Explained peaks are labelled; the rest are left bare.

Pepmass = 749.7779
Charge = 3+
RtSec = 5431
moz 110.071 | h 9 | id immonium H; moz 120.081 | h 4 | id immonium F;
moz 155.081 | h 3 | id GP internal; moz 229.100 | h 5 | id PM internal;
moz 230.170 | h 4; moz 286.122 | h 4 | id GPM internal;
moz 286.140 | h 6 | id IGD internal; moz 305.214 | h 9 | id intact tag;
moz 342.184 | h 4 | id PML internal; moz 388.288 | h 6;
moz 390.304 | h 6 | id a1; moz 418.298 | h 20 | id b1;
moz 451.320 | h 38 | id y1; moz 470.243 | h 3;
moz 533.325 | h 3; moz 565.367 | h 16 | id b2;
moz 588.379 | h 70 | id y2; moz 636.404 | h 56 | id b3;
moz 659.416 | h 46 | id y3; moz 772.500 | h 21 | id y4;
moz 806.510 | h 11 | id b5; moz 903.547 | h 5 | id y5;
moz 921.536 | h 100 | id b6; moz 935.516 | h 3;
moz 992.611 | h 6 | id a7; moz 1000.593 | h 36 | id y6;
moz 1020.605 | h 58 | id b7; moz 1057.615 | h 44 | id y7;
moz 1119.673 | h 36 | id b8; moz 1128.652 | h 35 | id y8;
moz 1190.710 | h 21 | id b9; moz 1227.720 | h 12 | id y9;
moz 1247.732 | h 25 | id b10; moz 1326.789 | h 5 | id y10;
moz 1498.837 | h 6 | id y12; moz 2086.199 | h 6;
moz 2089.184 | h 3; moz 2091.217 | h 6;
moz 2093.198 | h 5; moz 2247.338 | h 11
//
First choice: (+304.21)-IFAIGDVVAGPMLAHK(+304.21)
Certainty: near certain
Modified residues: a TMTpro tag on the N-terminus and a TMTpro tag on K16 | Calculated mass: 2246.3106 Da | Mass error: +0.6 ppm | Backbone bonds with an ion: 15 of 15 | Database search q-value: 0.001 | Stretches of unproven order: none

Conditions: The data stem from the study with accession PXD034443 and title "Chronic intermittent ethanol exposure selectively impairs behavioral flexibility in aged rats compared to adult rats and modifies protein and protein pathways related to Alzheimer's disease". Taxonomy: Rattus norvegicus. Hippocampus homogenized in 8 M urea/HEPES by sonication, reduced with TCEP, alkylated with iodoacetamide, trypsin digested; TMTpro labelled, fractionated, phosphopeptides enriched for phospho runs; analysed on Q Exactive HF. Digest: trypsin. The mass spectrometer used for acquisition was Q Exactive HF.